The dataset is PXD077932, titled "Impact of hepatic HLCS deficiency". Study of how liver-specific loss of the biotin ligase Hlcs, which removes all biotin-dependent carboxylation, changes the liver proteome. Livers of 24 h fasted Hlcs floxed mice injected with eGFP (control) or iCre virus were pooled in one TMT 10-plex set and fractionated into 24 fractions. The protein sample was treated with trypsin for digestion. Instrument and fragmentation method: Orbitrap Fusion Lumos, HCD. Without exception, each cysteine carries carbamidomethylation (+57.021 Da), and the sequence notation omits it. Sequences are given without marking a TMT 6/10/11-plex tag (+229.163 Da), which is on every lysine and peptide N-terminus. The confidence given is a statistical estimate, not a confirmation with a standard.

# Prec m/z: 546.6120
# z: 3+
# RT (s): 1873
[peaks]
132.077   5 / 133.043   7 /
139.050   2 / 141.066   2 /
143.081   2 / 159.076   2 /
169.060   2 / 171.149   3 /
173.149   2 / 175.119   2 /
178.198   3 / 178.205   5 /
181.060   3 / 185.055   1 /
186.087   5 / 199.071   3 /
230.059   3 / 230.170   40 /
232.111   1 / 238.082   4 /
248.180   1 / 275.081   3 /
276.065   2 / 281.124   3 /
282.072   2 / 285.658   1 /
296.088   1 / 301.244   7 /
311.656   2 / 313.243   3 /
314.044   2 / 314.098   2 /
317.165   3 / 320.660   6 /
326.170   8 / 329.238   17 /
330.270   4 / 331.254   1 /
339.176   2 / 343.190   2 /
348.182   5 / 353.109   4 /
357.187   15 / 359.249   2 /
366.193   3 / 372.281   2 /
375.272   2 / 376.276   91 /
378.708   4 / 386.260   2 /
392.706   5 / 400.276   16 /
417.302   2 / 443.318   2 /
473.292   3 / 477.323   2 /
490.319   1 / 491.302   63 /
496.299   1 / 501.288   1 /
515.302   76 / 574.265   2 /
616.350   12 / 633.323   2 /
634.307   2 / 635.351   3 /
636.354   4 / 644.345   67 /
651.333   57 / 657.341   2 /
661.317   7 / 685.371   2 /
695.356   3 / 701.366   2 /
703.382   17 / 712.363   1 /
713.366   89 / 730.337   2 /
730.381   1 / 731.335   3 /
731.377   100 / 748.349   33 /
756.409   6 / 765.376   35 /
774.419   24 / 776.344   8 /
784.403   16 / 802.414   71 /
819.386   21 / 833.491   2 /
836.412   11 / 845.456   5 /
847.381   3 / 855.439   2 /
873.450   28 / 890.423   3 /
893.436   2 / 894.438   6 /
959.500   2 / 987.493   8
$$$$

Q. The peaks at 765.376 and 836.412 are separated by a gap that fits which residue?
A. Observed 71.036, residue mass 71.037, matched to alanine (A).

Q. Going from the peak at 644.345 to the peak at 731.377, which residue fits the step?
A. The gap amounts to 87.032; the matching residue is serine (S) at residue mass 87.032.

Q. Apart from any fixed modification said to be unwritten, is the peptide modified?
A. No reportable modification.

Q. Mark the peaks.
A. y1 at 376.28; y2 at 491.30; y3 at 651.33; y3++ at 326.17; y4 at 765.38; y5 at 836.41; b1 at 329.24; b2 at 400.28; b3 at 515.30; b4 at 644.35; b5 at 731.38; b6 at 802.41; b7 at 873.45; b8 at 987.49; y1-NH3 at 359.25; y2-H2O at 473.29; y3-H2O at 633.32; y3-NH3 at 634.31; y3-H2O++ at 317.17; y4-NH3 at 748.35; y5-NH3 at 819.39; y6-NH3 at 890.42; b5-H2O at 713.37; b6-H2O at 784.40; b7-H2O at 855.44; a1 at 301.24; a2 at 372.28; a4 at 616.35; a5 at 703.38; a6 at 774.42; a7 at 845.46; a8 at 959.50; internal SA-H2O at 141.07; internal AA at 143.08; internal SA at 159.08; internal AN at 186.09; internal NC at 275.08; internal CD at 276.07; immonium C(cam) at 133.04; tag ion at 230.17

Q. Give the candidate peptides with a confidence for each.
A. VADESAANCDK, probability 99%

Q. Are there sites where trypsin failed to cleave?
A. None were missed.

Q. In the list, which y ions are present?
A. y1, y2, y3, y4 and y5.

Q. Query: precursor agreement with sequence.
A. The expected m/z is 546.6117, making the error +0.6 ppm.

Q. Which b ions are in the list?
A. b1, b2, b3, b4, b5, b6, b7 and b8.